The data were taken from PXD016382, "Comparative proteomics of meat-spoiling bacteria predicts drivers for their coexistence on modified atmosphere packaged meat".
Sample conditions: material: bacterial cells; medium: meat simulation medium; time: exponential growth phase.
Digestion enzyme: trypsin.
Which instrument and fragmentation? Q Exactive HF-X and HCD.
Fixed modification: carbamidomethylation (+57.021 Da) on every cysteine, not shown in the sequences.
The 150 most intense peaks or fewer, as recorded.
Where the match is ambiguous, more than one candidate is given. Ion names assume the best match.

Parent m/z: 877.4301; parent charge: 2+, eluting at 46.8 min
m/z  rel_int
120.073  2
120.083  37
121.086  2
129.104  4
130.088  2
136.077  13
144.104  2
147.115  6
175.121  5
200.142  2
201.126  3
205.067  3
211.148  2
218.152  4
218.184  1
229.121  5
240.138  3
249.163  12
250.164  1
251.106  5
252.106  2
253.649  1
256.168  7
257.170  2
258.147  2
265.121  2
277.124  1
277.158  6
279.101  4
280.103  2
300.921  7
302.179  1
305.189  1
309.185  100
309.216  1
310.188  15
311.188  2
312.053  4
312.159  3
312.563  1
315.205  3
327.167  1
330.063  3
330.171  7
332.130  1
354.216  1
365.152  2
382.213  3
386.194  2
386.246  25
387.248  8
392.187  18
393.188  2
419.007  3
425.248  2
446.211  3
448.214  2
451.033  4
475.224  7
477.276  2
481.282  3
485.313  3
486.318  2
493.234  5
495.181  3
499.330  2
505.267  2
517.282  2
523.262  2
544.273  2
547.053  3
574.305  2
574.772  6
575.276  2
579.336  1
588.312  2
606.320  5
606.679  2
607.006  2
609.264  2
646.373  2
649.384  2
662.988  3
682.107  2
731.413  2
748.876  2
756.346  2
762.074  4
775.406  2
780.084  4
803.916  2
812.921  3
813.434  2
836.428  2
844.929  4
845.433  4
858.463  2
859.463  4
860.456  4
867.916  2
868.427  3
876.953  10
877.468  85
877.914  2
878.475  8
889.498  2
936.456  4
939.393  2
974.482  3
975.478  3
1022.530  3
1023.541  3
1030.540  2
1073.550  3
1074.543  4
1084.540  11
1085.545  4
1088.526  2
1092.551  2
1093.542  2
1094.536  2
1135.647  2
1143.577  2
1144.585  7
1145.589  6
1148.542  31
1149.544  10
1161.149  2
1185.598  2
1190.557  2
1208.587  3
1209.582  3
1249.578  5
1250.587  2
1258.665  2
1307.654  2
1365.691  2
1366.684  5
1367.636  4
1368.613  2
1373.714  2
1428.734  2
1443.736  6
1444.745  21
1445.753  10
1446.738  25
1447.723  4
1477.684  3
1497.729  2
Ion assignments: [(147.115, "y1 +K"), (218.152, "y2 +A"), (305.189, "y3 +S"), (523.262, "y5 +M[Oxidation]A"), (936.456, "y9"), (1148.542, "y11 +PD"), (574.772, "y11++"), (1249.578, "y12 +T"), (1477.684, "y14 +DL"), (277.158, "b2 +YI"), (392.187, "b3 +D"), (505.267, "b4 +L"), (606.320, "b5 +T"), (129.104, "y1-H2O"), (130.088, "y1-NH3"), (200.142, "y2-H2O"), (201.126, "y2-NH3"), (1084.540, "y11-CH4SO"), (588.312, "b5-H2O"), (249.163, "a2"), (477.276, "a4"), (845.433, "p-CH4SO++"), (868.427, "p-H2O++"), (312.159, "int DLT-H2O"), (330.171, "int DLT"), (136.077, "Imm-Y"), (250.164, "a2 M+1"), (393.188, "b3 M+1"), (575.276, "y11++ M+1"), (1085.545, "y11-CH4SO M+1"), (1149.544, "y11 M+1"), (1250.587, "y12 M+1")]
Putative peptide: YIDLTPDGQLDM[Oxidation]ASAK
Reliability: 0.99
PTMs: oxidation on M12
Chemical formula: C75H120N18O28S
Calculated mass: 1752.8240 Da
Explained intensity: 22%
Bond coverage: 9 of 15
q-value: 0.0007
Protein match: cysteine desulfurase (RAK27_00395, A0AAW9JTU6)
Location: 142-157
Species: Carnobacterium maltaromaticum
Measured neutral mass: 1752.846 Da